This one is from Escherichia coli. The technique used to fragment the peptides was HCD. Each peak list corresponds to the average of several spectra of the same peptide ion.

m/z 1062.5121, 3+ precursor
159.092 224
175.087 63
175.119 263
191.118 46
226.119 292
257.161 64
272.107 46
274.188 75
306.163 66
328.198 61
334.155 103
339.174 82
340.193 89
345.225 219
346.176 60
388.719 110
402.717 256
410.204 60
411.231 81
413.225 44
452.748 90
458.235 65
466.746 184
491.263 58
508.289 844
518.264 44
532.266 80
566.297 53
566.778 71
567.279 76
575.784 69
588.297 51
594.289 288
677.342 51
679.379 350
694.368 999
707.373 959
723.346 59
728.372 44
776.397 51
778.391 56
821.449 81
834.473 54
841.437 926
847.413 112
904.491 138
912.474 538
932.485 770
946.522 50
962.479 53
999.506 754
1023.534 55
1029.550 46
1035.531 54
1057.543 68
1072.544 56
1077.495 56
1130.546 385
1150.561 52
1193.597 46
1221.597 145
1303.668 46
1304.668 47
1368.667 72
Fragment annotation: y1 +R at 175.12, y2 +V at 274.19, y3 +A at 345.23, y4 +Y at 508.29, y5 +W at 694.37, y6 +F at 841.44, y7 +A at 912.47, y8 +S at 999.51, y9 +M at 1130.55, y2-NH3 at 257.16, y3-NH3 at 328.20, y4-NH3 at 491.26, y5-NH3 at 677.34, y5-NH3(2+) at 339.17, int. PQ at 226.12, int. FW-CO at 306.16, int. FW at 334.16, imm. W at 159.09
Likeliest peptide: IAATM[Oxidation]DNAQKGEIM[Oxidation]PNIPQMSAFWYAVR, probability 85%
Elemental formula: C140H217N37O42S3; Explained intensity: 52%; Backbone bonds with an ion: 9 of 27